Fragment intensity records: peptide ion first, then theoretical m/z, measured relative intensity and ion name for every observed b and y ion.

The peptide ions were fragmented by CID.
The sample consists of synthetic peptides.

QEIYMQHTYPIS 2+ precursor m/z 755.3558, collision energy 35
[258.108, 5] = b2;
[316.187, 59] = y3;
[371.193, 9] = b3;
[423.211, 3] = y7²⁺;
[479.250, 7] = y4;
[488.731, 3] = y8²⁺;
[516.234, 3] = b8²⁺;
[534.256, 5] = b4;
[570.263, 3] = y9²⁺;
[580.298, 5] = y5;
[597.766, 8] = b9²⁺;
[626.805, 3] = y10²⁺;
[646.292, 31] = b10²⁺;
[665.296, 5] = b5;
[691.326, 7] = y11²⁺;
[702.834, 100] = b11²⁺;
[717.357, 19] = y6;
[793.355, 4] = b6;
[845.415, 9] = y7;
[930.414, 4] = b7;
[976.456, 11] = y8;
[1031.462, 7] = b8;
[1139.519, 19] = y9;
[1194.525, 85] = b9;
[1252.603, 11] = y10

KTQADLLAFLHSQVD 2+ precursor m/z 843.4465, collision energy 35
[361.172, 1] = y3;
[429.246, 1] = b4;
[448.204, 3] = y4;
[544.273, 10] = b5;
[585.263, 17] = y5;
[619.848, 8] = b11²⁺;
[657.357, 6] = b6;
[663.364, 8] = b12²⁺;
[698.347, 16] = y6;
[727.394, 43] = b13²⁺;
[728.875, 2] = y13²⁺;
[770.441, 18] = b7;
[776.928, 100] = b14²⁺;
[779.399, 4] = y14²⁺;
[845.415, 3] = y7;
[916.452, 21] = y8;
[988.546, 19] = b9;
[1029.536, 10] = y9;
[1101.630, 27] = b10;
[1142.620, 13] = y10;
[1238.689, 17] = b11;
[1257.647, 5] = y11;
[1325.721, 7] = b12;
[1328.684, 5] = y12;
[1456.743, 2] = y13;
[1557.791, 4] = y14

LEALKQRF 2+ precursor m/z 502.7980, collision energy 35
[166.086, 5] = y1;
[243.134, 33] = b2;
[278.179, 2] = b5²⁺;
[289.674, 8] = y4²⁺;
[314.171, 43] = b3;
[322.187, 9] = y2;
[346.216, 7] = y5²⁺;
[381.735, 100] = y6²⁺;
[420.259, 38] = b7²⁺;
[427.255, 23] = b4;
[446.256, 30] = y7²⁺;
[450.246, 43] = y3;
[555.350, 2] = b5;
[578.341, 52] = y4;
[683.409, 3] = b6;
[691.425, 24] = y5;
[762.462, 48] = y6;
[839.510, 9] = b7;
[891.505, 2] = y7